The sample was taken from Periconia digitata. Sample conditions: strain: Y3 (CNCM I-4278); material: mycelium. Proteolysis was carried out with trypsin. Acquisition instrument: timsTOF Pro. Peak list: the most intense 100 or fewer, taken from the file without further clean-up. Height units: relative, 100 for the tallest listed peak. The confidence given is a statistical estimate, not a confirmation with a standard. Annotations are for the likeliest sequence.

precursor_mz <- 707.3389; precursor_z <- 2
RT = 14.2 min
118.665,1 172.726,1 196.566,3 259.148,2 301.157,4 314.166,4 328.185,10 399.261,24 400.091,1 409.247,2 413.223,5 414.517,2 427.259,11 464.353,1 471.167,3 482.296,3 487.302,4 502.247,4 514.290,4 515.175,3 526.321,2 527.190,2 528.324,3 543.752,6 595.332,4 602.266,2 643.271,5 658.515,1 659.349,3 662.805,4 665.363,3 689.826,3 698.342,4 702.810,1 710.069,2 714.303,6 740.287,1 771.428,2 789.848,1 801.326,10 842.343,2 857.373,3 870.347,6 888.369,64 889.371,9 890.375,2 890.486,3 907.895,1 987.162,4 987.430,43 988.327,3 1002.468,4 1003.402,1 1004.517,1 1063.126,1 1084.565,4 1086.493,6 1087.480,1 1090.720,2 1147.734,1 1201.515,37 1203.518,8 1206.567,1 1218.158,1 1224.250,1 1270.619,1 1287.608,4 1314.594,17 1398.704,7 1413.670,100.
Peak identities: b3 at 328.19, a4 at 399.26, b4-H2O at 409.25, b4 at 427.26, b5 at 526.32, y10^2 at 543.75, b6-H2O at 595.33, y5 at 643.27, parent-H2O^2 at 698.34, y6 at 714.30, b8 at 771.43, y7 at 801.33, y8-H2O at 870.35, y8 at 888.37, y8 isotope at 889.37, y8 2nd isotope at 890.38, y9 at 987.43, y10 at 1086.49, y11 at 1201.52, y12 at 1314.59, parent at 1413.67
Proposed sequence: VIDVVSSAN(deam)DHEK
How sure: 0.80
Observed mass: 1412.663 Da